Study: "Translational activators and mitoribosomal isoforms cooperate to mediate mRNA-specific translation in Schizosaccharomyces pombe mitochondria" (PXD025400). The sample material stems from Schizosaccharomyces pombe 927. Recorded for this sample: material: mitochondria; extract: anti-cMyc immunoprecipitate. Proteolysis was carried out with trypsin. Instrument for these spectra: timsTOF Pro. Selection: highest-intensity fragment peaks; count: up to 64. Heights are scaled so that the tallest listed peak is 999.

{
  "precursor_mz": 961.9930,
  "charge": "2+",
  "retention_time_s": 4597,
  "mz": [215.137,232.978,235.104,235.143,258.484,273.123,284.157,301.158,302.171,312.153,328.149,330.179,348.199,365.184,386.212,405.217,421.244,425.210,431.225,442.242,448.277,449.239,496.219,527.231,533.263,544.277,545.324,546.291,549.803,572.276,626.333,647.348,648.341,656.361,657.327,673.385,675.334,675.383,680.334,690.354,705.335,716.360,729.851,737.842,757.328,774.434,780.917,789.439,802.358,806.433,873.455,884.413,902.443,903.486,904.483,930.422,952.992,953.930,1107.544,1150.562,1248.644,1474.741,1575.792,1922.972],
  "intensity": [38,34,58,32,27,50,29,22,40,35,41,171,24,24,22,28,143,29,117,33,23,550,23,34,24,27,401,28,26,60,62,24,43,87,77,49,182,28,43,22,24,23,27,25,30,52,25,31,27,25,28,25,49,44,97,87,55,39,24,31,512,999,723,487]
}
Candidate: FSITPEPTFETQPTISK
How sure: 99%
PTMs: none; Calculated monoisotopic mass: 1921.9673 Da; Explained intensity: 79%; Bonds covered: 10 of 16; Species: Schizosaccharomyces pombe; Peptide ends: one end was not made by the enzyme; Order not shown by the fragments: F1-S2, P7-F9, T14-K17
Fragment annotation: internal IT 215.137, b2+ 235.104, internal SIT-H2O 284.157, internal SIT 302.171, internal TPE 328.149, b3-H2O+ 330.179, a4+ 421.244, b4-H2O+ 431.225, y4+ 448.277, b4+ 449.239, y5+ 545.324, b5+ 546.291, y6-NH3+ 656.361, b6-H2O+ 657.327, y6+ 673.385, b6+ 675.334, y12-H2O++ 680.334, y7+ 774.434, y8+ 903.486, parent-H2O++ 952.992, y11+ 1248.644, y13+ 1474.741, y14+ 1575.792, parent+ 1922.972